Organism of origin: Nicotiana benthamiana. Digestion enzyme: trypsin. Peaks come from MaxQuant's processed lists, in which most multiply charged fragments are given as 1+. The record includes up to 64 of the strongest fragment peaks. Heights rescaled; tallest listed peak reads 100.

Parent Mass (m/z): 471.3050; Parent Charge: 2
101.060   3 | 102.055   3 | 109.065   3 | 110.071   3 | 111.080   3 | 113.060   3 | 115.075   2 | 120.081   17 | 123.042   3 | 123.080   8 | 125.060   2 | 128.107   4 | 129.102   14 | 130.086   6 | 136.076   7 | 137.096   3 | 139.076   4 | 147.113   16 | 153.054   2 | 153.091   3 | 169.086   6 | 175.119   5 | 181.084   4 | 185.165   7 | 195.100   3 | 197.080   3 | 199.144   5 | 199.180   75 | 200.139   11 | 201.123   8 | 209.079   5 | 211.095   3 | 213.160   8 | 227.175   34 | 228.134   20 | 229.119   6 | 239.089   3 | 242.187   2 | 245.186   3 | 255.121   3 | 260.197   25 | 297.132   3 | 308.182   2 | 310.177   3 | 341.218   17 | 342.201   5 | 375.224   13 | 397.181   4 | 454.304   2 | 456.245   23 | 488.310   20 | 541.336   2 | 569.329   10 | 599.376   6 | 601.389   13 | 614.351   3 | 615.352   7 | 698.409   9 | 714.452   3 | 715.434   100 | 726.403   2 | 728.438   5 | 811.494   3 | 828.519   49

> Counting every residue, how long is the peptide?
8 amino acid residues.

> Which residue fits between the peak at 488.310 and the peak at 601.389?
A residue mass of 113.084, that of leucine or isoleucine (L/I), matches the observed gap of 113.079.

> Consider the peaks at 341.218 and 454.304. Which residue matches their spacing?
Gap 113.086: leucine or isoleucine (L/I), residue mass 113.084.

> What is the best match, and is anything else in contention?
ILNILDIK
Est. probability: 99%
Competing matches: none close

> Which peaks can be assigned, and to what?
y6 (715.434) | a2 (199.180) | y7 (828.519) | b2 (227.175) | y2 (260.197) | internal-NILD (456.245) | y4 (488.310) | internal-LN (228.134) | b3 (341.218) | y1 (147.113) | y1-H2O (129.102) | y3 (375.224) | y5 (601.389) | internal-LN-CO (200.139) | y6-NH3 (698.409) | internal-LD-CO (201.123) | y1-NH3 (130.086) | internal-LD (229.119) | internal-ILD (342.201) | y7-NH3 (811.494) | b4 (454.304) | y2-H2O (242.187)